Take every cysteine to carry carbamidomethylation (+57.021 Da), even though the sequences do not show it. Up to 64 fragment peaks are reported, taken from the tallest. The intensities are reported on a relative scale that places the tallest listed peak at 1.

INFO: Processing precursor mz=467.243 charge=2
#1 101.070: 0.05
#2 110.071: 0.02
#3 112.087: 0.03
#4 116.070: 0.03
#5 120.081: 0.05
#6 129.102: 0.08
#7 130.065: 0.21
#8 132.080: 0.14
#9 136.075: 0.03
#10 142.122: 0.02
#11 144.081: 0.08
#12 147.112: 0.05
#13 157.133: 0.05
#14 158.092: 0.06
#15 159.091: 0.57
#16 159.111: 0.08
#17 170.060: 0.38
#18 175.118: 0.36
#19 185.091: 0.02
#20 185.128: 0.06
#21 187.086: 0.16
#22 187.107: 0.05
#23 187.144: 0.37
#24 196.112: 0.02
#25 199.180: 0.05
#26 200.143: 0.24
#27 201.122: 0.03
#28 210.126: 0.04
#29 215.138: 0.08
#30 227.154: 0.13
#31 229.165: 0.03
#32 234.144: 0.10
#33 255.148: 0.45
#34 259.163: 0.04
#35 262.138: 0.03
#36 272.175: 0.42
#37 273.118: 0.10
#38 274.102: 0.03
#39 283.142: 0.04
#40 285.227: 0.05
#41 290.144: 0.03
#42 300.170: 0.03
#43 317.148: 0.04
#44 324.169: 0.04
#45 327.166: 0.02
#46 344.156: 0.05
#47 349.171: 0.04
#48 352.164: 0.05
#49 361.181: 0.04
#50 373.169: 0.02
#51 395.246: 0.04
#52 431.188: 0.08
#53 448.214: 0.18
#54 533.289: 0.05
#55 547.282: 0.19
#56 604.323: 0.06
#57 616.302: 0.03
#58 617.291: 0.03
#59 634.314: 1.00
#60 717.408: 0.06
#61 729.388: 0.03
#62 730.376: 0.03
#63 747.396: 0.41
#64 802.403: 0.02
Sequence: WLSVSADR
ID confidence: 99%
Next best: -
Modified residues: none
Cleavages seen: 7 of 7
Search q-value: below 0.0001
Protein match: Uridylate kinase (HMPREF9195_01489, A0AA87NPX6)
Protein positions: 32-39
Observed mass: 932.471 Da
Peak identities: 112.087 = Imm-R-NH3, 158.092 = y1-NH3, 159.091 = Imm-W, 159.111 = int(SV-CO), 175.118 = y1, 187.107 = int(SV), 201.122 = int(LS), 272.175 = a2, 273.118 = y2-NH3, 274.102 = int(SAD), 290.144 = y2, 300.170 = b2, 344.156 = y3-NH3, 361.181 = y3, 373.169 = int(VSAD), 431.188 = y4-NH3, 448.214 = y4, 547.282 = y5, 616.302 = y6-H2O, 617.291 = y6-NH3, 634.314 = y6, 729.388 = y7-H2O, 730.376 = y7-NH3, 747.396 = y7

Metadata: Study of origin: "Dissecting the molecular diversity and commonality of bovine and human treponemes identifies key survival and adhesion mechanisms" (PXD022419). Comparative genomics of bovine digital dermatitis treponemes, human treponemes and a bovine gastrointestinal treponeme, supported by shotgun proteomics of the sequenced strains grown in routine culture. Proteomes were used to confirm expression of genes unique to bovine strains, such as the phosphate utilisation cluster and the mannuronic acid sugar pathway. Sample conditions: material: cell pellet. The protease used was trypsin. The peptides were measured on Q Exactive.